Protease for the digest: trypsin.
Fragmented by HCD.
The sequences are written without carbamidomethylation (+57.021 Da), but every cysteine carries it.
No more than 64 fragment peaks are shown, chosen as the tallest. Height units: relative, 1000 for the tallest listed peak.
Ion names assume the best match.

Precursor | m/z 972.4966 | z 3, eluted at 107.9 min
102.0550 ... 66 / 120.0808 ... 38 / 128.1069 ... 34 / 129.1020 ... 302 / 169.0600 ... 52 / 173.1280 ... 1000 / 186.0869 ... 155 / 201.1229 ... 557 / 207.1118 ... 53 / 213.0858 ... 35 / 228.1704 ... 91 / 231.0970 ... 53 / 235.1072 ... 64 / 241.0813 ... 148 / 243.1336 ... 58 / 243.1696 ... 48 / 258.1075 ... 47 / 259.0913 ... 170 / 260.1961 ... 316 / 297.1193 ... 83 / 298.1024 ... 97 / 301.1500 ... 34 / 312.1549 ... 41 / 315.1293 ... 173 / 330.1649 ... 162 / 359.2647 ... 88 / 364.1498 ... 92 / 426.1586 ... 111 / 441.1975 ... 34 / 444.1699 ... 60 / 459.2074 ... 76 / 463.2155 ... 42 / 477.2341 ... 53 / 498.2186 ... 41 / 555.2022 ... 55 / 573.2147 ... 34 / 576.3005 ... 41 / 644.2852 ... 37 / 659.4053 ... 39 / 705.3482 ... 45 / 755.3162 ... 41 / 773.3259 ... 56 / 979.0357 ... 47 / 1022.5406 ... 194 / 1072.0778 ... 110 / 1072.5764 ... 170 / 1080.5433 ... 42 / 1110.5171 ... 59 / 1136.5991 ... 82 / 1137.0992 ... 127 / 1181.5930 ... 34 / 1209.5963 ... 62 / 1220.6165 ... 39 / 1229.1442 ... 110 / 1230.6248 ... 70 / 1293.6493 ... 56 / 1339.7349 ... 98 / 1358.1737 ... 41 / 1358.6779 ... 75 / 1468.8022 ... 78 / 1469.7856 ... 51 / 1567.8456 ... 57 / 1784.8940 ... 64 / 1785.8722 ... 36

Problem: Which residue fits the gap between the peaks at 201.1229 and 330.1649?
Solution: The difference is 129.0420, which corresponds to glutamate (E), residue mass 129.0426.

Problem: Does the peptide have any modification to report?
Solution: Nope.

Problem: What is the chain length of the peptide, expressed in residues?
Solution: A total of 27 residues.

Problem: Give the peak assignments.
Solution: 260.1961: y2 | 359.2647: y3 | 659.4053: y6 | 1339.7349: y13 | 1468.8022: y14 | 1567.8456: y15 | 979.0357: y18(2+) | 1022.5406: y19(2+) | 1072.0778: y20(2+) | 1136.5991: y21(2+) | 1229.1442: y23(2+) | 1293.6493: y24(2+) | 1358.1737: y25(2+) | 201.1229: b2 | 330.1649: b3 | 459.2074: b4 | 644.2852: b6 | 773.3259: b7 | 243.1696: y2-NH3 | 1220.6165: y23-NH3(2+) | 312.1549: b3-H2O | 441.1975: b4-H2O | 498.2186: b5-H2O | 755.3162: b7-H2O | 173.1280: a2 | 186.0869: int(GQ) | 207.1118: int(SF-CO) | 228.1704: int(VK) | 231.0970: int(EE-CO) | 235.1072: int(SF) | 241.0813: int(EE-H2O) | 243.1336: int(LE) | 258.1075: int(QE) | 259.0913: int(EE) | 297.1193: int(EGQ-H2O) | 301.1500: int(SNV) | 315.1293: int(EGQ) | 364.1498: int(SFE) | 444.1699: int(EEGQ) | 463.2155: int(EVSF) | 477.2341: int(SFEI) | 102.0550: immonium E | 120.0808: immonium F | 1072.5764: y20(2+) isotope | 1137.0992: y21(2+) isotope | 1358.6779: y25(2+) isotope

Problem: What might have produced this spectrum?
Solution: SLEEGQEVSFEIVEGNRGPQASNVVKL, 0.99